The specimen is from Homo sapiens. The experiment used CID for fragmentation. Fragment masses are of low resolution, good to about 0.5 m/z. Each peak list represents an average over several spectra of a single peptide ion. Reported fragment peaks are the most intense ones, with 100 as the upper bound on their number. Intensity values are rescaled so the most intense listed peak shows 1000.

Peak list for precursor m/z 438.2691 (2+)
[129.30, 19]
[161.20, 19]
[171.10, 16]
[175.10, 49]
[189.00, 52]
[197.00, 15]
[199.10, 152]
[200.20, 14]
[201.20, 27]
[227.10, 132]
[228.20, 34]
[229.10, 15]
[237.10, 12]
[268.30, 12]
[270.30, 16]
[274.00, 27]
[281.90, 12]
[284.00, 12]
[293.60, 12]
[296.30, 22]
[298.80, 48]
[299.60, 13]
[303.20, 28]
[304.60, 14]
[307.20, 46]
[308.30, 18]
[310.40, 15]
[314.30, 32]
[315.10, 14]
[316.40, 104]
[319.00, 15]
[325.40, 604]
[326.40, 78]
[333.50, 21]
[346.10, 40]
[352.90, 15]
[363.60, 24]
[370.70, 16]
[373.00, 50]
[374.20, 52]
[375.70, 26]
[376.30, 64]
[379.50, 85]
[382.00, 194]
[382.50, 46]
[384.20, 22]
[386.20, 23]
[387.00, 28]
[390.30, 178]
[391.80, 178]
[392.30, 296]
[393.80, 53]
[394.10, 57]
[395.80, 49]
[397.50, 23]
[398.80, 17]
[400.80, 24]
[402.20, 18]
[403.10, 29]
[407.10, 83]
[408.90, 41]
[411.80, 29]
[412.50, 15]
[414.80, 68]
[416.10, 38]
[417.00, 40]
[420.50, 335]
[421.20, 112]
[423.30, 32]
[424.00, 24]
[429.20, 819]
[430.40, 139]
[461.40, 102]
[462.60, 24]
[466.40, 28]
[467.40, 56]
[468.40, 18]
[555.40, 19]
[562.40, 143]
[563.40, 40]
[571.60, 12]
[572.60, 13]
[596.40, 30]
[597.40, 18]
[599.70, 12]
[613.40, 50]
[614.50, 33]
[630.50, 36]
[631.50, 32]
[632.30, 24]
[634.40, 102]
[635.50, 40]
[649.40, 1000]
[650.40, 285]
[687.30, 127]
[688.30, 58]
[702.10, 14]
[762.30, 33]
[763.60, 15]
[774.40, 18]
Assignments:
y(1) +R: 175.10
y(2) +K: 303.20
y(3) +A: 374.20
y(4) +S: 461.40
y(5) +T: 562.40
y(6) +S: 649.40
y(6) 2+: 325.40
y(7) 2+ +L: 382.00
b(2) +LL: 227.10
b(3) +S: 314.30
y(6)-H2O 2+: 316.40
b(3)-H2O: 296.30
a(2): 199.10
p-H2O 2+: 429.20
y(5) isotope: 563.40
y(6) isotope: 650.40
Rank 1: LLSTSAKR (99%)
PTMs: none
Chemical formula: C37H70N12O12
Theoretical neutral mass: 874.5236 Da
Source protein: Ubiquitin-conjugating enzyme E2 E1 (UBE2E1, P51965)